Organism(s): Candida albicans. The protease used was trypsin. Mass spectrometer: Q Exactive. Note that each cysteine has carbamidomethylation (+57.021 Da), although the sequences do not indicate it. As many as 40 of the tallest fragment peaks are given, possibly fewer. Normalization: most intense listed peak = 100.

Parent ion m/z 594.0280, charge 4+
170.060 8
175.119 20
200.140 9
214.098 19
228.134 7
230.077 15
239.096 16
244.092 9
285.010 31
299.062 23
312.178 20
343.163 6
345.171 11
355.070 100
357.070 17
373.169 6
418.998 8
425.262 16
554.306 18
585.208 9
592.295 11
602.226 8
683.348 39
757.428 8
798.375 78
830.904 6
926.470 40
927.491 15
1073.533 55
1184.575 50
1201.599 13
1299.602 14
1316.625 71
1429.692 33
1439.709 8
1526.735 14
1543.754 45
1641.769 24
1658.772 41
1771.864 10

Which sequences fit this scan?
#1 WWDNLDNLDQFKDEEIHR (prob. 99%)

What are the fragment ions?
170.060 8 ?
175.119 20 y_1
200.140 9 internal NL-CO
214.098 19 ?
228.134 7 internal NL
230.077 15 internal DN
239.096 16 ?
244.092 9 internal DQ
285.010 31 ?
299.062 23 ?
312.178 20 y_2
343.163 6 internal DNL
345.171 11 a_2
355.070 100 ?
357.070 17 ?
373.169 6 b_2
418.998 8 ?
425.262 16 y_3
554.306 18 y_4
585.208 9 b_4-NH3
592.295 11 y_9-H2O^2+
602.226 8 ?
683.348 39 y_5
757.428 8 ?
798.375 78 y_6
830.904 6 ?
926.470 40 y_7
927.491 15 ?
1073.533 55 y_8
1184.575 50 y_9-NH3
1201.599 13 y_9
1299.602 14 y_10-NH3
1316.625 71 y_10
1429.692 33 ?
1439.709 8 ?
1526.735 14 y_12-NH3
1543.754 45 y_12
1641.769 24 ?
1658.772 41 y_13
1771.864 10 y_14

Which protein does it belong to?
Isopentenyl-diphosphate delta-isomerase (IDI1, A0A1D8PLI2), residues 265 to 282.

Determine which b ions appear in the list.
b2.

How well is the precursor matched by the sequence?
Theoretical m/z = 594.0278, thus error = +0.3 ppm.